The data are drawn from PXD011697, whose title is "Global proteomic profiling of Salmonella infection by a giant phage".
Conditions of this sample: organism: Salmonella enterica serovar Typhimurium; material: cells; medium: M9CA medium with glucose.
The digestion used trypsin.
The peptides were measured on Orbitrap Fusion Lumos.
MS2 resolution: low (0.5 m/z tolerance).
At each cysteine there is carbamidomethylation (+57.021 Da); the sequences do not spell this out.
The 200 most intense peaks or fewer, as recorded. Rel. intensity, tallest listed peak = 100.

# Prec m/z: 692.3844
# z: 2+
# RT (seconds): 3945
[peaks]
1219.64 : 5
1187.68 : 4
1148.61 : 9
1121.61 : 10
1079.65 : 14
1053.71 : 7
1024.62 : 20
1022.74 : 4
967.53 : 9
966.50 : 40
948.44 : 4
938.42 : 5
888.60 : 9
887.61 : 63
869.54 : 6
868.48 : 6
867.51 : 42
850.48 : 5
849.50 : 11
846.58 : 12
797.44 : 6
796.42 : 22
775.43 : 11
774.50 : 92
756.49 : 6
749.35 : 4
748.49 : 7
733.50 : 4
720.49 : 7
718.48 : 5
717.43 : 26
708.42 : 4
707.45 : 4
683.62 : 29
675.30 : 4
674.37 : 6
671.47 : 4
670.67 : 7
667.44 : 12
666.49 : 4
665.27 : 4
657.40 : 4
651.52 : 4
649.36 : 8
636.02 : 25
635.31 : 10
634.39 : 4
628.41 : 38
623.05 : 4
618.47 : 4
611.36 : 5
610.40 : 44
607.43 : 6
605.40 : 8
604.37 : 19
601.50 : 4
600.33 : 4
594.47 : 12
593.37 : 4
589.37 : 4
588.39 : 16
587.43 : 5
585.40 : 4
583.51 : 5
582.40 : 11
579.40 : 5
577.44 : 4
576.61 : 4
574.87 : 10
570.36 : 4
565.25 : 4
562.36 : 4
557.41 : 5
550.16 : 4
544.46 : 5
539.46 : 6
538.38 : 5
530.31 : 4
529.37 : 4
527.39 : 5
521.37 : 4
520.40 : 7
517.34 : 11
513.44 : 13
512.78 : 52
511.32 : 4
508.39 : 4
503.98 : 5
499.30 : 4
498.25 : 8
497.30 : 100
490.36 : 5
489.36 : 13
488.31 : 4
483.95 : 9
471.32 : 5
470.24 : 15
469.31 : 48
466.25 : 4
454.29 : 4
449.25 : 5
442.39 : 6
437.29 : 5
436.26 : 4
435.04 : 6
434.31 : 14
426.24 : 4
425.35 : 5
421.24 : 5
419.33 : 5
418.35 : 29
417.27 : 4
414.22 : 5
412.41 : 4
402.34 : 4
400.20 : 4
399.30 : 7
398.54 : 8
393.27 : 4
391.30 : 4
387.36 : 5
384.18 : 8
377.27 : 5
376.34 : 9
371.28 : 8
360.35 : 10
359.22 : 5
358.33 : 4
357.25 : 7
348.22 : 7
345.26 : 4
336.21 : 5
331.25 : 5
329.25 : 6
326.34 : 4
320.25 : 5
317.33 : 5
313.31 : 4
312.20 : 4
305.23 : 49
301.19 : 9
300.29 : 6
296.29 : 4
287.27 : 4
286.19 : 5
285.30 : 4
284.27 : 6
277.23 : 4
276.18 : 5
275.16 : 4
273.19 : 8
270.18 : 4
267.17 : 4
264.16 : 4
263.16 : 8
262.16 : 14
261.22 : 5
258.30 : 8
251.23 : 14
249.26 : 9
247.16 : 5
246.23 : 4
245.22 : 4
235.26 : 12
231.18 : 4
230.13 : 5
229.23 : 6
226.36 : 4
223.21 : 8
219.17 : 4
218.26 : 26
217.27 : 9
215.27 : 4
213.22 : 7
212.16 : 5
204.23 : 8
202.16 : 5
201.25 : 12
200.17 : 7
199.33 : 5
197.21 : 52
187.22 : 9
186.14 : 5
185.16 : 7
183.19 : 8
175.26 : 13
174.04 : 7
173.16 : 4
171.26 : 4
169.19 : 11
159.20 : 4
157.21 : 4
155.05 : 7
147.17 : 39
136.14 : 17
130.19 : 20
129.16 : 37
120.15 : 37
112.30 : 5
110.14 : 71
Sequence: (+26.02)-IGYHLGEAVLSAK 0.80 / another sequence or form 0.20
Fragment matches: 147.17 is y1; 218.26 is y2; 305.23 is y3; 418.35 is y4; 517.34 is y5; 588.39 is y6; 717.43 is y7; 774.50 is y8; 887.61 is y9; 1024.62 is y10; 512.78 is y10++; 1187.68 is y11; 594.47 is y11++; 197.21 is b2; 360.35 is b3; 497.30 is b4; 610.40 is b5; 667.44 is b6; 796.42 is b7; 867.51 is b8; 434.31 is b8++; 966.50 is b9; 483.95 is b9++; 1079.65 is b10; 129.16 is y1-H2O; 200.17 is y2-H2O; 756.49 is y8-H2O; 649.36 is b6-H2O; 849.50 is b8-H2O; 1148.61 is b11-H2O; 169.19 is a2; 469.31 is a4; 582.40 is a5; 683.62 is precursor-H2O++; 110.14 is Imm-H; 136.14 is Imm-Y; 419.33 is y4 13C; 498.25 is b4 13C; 589.37 is y6 13C; 611.36 is b5 13C; 718.48 is y7 13C; 775.43 is y8 13C; 797.44 is b7 13C; 850.48 is b8-H2O 13C; 868.48 is b8 13C; 888.60 is y9 13C; 967.53 is b9 13C